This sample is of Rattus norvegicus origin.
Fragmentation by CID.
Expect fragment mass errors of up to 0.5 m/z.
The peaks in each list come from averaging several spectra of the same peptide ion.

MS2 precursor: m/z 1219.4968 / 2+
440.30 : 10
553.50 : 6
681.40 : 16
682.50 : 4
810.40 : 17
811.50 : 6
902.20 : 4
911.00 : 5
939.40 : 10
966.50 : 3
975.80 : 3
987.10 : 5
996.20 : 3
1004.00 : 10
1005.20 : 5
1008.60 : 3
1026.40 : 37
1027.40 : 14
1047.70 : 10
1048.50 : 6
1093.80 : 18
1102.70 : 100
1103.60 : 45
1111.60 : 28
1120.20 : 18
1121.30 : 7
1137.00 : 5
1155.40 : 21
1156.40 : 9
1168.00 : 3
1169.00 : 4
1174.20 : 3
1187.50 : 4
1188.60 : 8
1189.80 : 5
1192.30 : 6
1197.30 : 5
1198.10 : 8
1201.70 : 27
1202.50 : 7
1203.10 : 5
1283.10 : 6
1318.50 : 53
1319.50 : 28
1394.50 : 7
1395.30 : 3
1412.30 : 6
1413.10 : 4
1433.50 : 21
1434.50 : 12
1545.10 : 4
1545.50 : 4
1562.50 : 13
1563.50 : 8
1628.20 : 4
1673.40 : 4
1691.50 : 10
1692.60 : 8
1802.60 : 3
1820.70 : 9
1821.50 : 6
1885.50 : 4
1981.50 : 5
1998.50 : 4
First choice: TDQSGEEEEDYESEEQIQHR - 99%
Calculated monoisotopic mass: 2436.9789 Da
Intensity explained: 72%
Backbone bonds with an ion: 16 of 19
Protein match: Ubiquinone biosynthesis protein COQ9, mitochondrial (Coq9, Q68FT1)
Taxon: Rattus norvegicus
Identified fragments:
440.30: y3+
681.40: y5+
682.50: y5+ iso1
810.40: y6+
811.50: y6+ iso1
911.00: y14++
939.40: y7+
987.10: b9-H2O+
1004.00: y16++
1026.40: y8+
1027.40: y8+ iso1
1047.70: y17++
1102.70: y18-H2O++
1111.60: y18++
1120.20: b10+
1121.30: b10+ iso1
1155.40: y9+
1156.40: y9+ iso1
1169.00: y19++
1318.50: y10+
1319.50: y10+ iso1
1394.50: b12-H2O+
1412.30: b12+
1433.50: y11+
1434.50: y11+ iso1
1545.50: y12-NH3+
1562.50: y12+
1563.50: y12+ iso1
1691.50: y13+
1692.60: y13+ iso1
1802.60: y14-H2O+
1820.70: y14+
1821.50: y14+ iso1
1885.50: b16+
1981.50: b17-NH3+
1998.50: b17+